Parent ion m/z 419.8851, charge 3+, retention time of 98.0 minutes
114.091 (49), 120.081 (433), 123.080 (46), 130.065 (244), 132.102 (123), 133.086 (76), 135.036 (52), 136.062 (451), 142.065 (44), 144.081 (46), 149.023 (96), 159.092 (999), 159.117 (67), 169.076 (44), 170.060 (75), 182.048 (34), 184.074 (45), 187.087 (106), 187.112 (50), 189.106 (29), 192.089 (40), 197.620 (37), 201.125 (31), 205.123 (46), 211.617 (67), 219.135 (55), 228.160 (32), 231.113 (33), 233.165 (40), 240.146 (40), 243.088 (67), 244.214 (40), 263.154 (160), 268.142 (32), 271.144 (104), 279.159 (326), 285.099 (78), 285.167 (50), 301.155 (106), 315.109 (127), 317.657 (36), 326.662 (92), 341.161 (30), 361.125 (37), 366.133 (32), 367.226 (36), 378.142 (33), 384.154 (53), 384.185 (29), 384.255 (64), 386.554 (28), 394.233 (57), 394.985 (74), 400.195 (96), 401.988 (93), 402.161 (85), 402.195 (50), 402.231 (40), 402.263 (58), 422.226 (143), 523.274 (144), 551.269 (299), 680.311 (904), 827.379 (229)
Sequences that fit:
1. RQHEEFIWL	99%
Theoretical neutral mass: 1256.6302 Da | Cleavages seen: 6 of 8 | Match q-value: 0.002 | Observed mass: 1256.633 Da | Order taken from the database: R1-Q2, I7-W8
Peak annotations:
114.091 49 y1-18
120.081 433 Imm-F
123.080 46 none
130.065 244 none
132.102 123 y1
133.086 76 none
135.036 52 none
136.062 451 none
142.065 44 none
144.081 46 none
149.023 96 none
159.092 999 Imm-W
159.117 67 none
169.076 44 none
170.060 75 none
182.048 34 none
184.074 45 none
187.087 106 none
187.112 50 none
189.106 29 none
192.089 40 none
197.620 37 none
201.125 31 none
205.123 46 none
211.617 67 b3(2+)
219.135 55 none
228.160 32 none
231.113 33 none
233.165 40 none
240.146 40 none
243.088 67 none
244.214 40 none
263.154 160 none
268.142 32 b2-17
271.144 104 none
279.159 326 none
285.099 78 none
285.167 50 b2
301.155 106 none
315.109 127 none
317.657 36 none
326.662 92 none
341.161 30 none
361.125 37 none
366.133 32 none
367.226 36 none
378.142 33 none
384.154 53 none
384.185 29 none
384.255 64 none
386.554 28 none
394.233 57 a3
394.985 74 none
400.195 96 none
401.988 93 none
402.161 85 none
402.195 50 none
402.231 40 none
402.263 58 none
422.226 143 b3
523.274 144 a4
551.269 299 b4
680.311 904 b5
827.379 229 b6

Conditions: Source organism: Homo sapiens. Recorded for this sample: material: primary tumor tissue (colon); clinical group: gastrointestinal stromal tumor; extract: HLA class I peptides (W6/32 immunoprecipitation). Digestion enzyme: none used. What were the spectra measured on? Orbitrap Ascend.